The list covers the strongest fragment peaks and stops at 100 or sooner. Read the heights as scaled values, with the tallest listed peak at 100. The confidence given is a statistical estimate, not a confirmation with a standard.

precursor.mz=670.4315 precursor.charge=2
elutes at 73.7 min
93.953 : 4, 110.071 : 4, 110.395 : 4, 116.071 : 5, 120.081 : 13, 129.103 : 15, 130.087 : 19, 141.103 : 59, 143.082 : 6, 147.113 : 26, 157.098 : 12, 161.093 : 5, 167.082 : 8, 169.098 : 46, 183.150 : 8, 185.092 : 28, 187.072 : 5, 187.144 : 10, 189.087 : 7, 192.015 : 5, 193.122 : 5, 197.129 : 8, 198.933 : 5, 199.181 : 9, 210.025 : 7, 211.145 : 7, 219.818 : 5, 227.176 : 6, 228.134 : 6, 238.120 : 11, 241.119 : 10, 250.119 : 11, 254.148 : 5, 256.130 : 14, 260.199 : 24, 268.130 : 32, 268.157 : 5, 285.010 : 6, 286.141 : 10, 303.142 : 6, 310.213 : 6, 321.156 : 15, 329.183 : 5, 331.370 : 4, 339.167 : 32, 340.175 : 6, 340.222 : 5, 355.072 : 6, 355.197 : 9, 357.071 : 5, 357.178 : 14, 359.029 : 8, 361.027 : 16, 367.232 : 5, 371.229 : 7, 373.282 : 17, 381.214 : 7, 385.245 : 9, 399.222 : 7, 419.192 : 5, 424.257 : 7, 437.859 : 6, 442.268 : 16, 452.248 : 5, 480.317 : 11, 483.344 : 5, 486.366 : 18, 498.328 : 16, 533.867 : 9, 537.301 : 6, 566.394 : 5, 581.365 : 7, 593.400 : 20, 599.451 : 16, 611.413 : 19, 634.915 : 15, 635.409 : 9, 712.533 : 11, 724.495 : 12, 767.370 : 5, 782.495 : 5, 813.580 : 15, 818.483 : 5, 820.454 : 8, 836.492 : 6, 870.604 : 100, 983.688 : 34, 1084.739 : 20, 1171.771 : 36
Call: APSTIGTLLLLLK
How sure: confident, 99%
Modified residues: none
Chemical formula: C63H114N14O17
Calculated monoisotopic mass: 1338.8486 Da
Precursor error: -0.1 ppm
Intensity explained: 64%
Protein: Peroxisomal membrane protein PMP47B (FUG_LOCUS431666, A0A2H3FIY9)
Position in protein: 193-205
Organism: Gibberella zeae
Measured neutral mass: 1338.848 Da
Annotation: 129.103 = y1-H2O, 130.087 = y1-NH3, 141.103 = a2, 147.113 = y1, 157.098 = PS-CO internal, 161.093 = ST-CO internal, 167.082 = PS-H2O internal, 169.098 = b2, 185.092 = PS internal, 189.087 = ST internal, 199.181 = LL-CO internal, 227.176 = LL internal, 228.134 = a3, 238.120 = b3-H2O, 256.130 = b3, 260.199 = y2, 268.130 = PST-H2O internal, 286.141 = PST internal, 329.183 = a4, 339.167 = b4-H2O, 357.178 = b4, 373.282 = y3, 385.245 = IGTL internal, 399.222 = PSTI internal, 452.248 = b5-H2O, 483.344 = y9-H2O(2+), 486.366 = y4, 533.867 = y10-H2O(2+), 599.451 = y5, 634.915 = y12(2+), 712.533 = y6, 813.580 = y7, 836.492 = b9-H2O, 870.604 = y8, 983.688 = y9, 1084.739 = y10, 1171.771 = y11

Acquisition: Species: Fusarium graminearum. Sample details: extract: stress granule-enriched fraction. The protein sample was treated with trypsin for digestion. The instrument was Q Exactive.